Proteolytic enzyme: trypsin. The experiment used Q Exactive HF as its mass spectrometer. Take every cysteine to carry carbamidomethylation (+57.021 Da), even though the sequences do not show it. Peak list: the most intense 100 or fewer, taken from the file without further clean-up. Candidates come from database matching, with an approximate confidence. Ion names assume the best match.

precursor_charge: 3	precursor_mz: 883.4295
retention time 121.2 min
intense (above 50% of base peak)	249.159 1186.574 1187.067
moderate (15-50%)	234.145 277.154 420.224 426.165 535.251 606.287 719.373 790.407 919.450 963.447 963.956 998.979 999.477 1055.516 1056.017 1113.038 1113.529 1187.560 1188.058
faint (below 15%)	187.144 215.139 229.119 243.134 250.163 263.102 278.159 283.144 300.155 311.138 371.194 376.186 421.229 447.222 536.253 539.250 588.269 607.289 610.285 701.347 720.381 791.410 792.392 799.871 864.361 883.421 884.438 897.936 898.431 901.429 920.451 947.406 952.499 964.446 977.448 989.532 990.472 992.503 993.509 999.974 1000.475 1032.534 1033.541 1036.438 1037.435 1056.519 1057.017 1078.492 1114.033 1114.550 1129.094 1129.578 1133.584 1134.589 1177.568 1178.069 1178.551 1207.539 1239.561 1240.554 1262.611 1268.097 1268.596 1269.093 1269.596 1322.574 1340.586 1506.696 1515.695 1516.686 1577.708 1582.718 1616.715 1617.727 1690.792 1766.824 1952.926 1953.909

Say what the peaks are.
249.159: a2, 1187.067: y20^2 iso1, 1186.574: y20^2, 277.154: b2, 1187.560: y20^2 iso2, 919.450: y8, 790.407: y7, 420.224: y3, 606.287: y5, 999.477: y17^2 iso1, 719.373: y6, 535.251: y4, 998.979: y17^2, 234.145: y2, 1113.038: y19^2, 963.447: y16^2, 1055.516: y18^2, 1188.058: y20^2 iso3, 426.165: int(YFD), 1056.017: y18^2 iso1, 963.956: y16^2 iso1, 791.410: y7 iso1, 1133.584: y10, 1268.596: y21^2 iso1, 920.451: y8 iso1, 250.163: a2 iso1, 539.250: b4, 999.974: y17^2 iso2, 1056.519: y18^2 iso2, 1268.097: y21^2, 1032.534: y9, 607.289: y5 iso1, 1269.093: y21^2 iso2, 1515.695: b12, 300.155: int(DLA), 421.229: y3 iso1, 720.381: y6 iso1, 1178.069: y20-18^2 iso1, 883.421: parent^3, 1134.589: y10 iso1, 1033.541: y9 iso1, 1516.686: b12 iso1, 897.936: y15^2, 799.871: b13-18^2, 278.159: b2 iso1, 1177.568: y20-18^2, 187.144: int(TL-28), 1000.475: y17^2 iso3, 901.429: y8-18, 1506.696: y13-18, 283.144: int(YF-28), 536.253: y4 iso1, 898.431: y15^2 iso1, 376.186: int(FDL), 215.139: int(TL), 263.102: int(FD), 1262.611: y11, 371.194: int(ALAD), 1057.017: y18^2 iso3, 243.134: int(LE), 588.269: y5-18, 990.472: y17-17^2, 1269.596: y21^2 iso3, 229.119: int(DL), 311.138: int(YF), 447.222: int(FDLA)

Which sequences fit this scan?
* IYFDLAMNRDFETLEALADWSK - confident

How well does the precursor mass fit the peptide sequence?
By calculation the m/z is 883.4282, which means an error of +1.4 ppm.

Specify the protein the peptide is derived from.
Glycosyltransferase (BATR1942_14760, A0ABM5M178), residues 341 to 362.